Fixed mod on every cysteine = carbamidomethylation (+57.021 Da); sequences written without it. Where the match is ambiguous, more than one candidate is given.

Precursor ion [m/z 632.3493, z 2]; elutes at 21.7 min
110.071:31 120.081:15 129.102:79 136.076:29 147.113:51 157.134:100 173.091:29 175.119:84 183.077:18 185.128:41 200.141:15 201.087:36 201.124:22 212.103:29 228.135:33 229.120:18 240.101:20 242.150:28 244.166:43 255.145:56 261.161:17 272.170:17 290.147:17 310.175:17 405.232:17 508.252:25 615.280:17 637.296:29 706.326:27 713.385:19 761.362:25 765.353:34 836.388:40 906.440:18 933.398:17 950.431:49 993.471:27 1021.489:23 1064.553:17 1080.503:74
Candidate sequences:
#1 KEENVLQYLK [about even, 60%]
Neutral mass: 1262.684 Da
Ion assignments: 129.102: y1-H2O, 136.076: imm Y, 147.113: y1, 713.385: b6

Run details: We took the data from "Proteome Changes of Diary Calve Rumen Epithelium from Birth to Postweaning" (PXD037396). The sample was taken from Bos taurus. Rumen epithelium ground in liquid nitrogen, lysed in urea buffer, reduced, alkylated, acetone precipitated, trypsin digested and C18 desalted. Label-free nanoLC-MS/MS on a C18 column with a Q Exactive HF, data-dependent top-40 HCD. Experimental condition: strain: Holstein; material: rumen epithelium. Digested with trypsin. Run on Q Exactive HF, fragmented with HCD.